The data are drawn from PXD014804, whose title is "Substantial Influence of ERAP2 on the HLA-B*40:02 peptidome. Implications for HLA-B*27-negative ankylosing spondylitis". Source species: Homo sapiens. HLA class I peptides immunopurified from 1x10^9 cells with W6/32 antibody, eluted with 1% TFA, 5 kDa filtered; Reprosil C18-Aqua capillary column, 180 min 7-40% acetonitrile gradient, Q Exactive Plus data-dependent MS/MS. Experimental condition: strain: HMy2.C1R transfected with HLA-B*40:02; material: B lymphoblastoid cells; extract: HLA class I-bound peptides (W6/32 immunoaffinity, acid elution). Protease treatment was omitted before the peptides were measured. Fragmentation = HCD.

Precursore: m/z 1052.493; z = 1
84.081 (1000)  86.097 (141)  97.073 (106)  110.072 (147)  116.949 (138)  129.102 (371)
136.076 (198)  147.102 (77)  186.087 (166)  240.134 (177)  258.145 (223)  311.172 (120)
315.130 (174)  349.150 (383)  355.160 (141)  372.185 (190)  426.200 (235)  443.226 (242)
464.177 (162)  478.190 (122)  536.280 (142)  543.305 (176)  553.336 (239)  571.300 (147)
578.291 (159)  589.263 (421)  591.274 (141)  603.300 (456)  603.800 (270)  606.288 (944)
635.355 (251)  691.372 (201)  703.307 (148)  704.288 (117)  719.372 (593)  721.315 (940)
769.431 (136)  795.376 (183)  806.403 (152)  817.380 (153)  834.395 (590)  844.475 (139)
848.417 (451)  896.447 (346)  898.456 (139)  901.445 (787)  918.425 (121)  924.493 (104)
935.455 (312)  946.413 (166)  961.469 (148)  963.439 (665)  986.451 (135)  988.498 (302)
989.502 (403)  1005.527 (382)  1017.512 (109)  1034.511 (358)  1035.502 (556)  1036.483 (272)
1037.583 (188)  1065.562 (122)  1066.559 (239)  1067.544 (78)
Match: KENAYDLEA
Est. probability: 99%
Close rivals: none
Mods: none
Elemental formula: C45H69N11O18
Monoisotopic mass: 1051.4822 Da
Cleavages seen: 7 of 8
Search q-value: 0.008
From protein: Eukaryotic translation initiation factor 3 subunit K (EIF3K, Q9UBQ5)
Residues: 38-46
Measured neutral mass: 1051.486 Da
Assigned peaks:
258.145,b2
372.185,b3
443.226,b4
606.288,b5
721.315,b6
834.395,b7
963.439,b8
426.200,b4-NH3
589.263,b5-NH3
703.307,b6-H2O
704.288,b6-NH3
817.380,b7-NH3
946.413,b8-NH3
578.291,a5
806.403,a7
315.130,ENA internal
349.150,NAY internal
464.177,NAYD internal
478.190,ENAY internal
84.081,Imm-K-NH3
86.097,Imm-L/I
136.076,Imm-Y